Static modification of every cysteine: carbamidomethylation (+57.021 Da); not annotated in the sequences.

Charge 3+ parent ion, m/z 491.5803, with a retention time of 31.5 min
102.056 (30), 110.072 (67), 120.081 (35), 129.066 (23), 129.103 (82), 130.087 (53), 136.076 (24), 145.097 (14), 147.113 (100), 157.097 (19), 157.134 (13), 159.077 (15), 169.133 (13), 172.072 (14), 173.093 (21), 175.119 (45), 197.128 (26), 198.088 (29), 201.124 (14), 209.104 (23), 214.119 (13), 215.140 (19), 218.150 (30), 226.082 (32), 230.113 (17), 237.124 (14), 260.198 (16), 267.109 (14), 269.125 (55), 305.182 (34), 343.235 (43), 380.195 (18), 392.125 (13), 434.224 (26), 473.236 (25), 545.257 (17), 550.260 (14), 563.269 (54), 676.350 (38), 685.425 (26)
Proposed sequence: LEHSTTQIEESAK (99%)
Mods: none; Calculated mass: 1471.7155 Da; Intensity explained: 56%; Bonds covered: 7 of 12; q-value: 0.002; Protein match: Conserved oligomeric Golgi complex subunit 4 (cogc-4, Q95XZ0); Location: 599-611; Organism: Caenorhabditis elegans; Measured neutral mass: 1471.719 Da; Order not shown by the fragments: L1-H3, S4-Q7
What each peak is:
  102.056 imm E
  110.072 imm H
  129.103 y1-H2O+
  130.087 y1-NH3+
  147.113 y1+
  159.077 internal-SA
  201.124 y2-NH3+
  209.104 y4-NH3++
  215.140 a2+
  218.150 y2+
  230.113 internal-TQ
  267.109 internal-EH
  305.182 y3+
  380.195 b3+
  434.224 y4+
  545.257 y5-H2O+
  550.260 b5-H2O+
  563.269 y5+
  676.350 y6+

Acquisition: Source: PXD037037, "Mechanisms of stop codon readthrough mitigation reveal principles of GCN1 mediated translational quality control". Organisms in this study: Caenorhabditis elegans and Homo sapiens. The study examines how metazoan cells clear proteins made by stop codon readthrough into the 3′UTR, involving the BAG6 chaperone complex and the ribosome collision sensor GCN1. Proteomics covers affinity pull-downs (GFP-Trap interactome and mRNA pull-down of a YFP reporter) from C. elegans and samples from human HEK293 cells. Protease used: trypsin. Mass spectrometer Q Exactive HF, fragmentation HCD.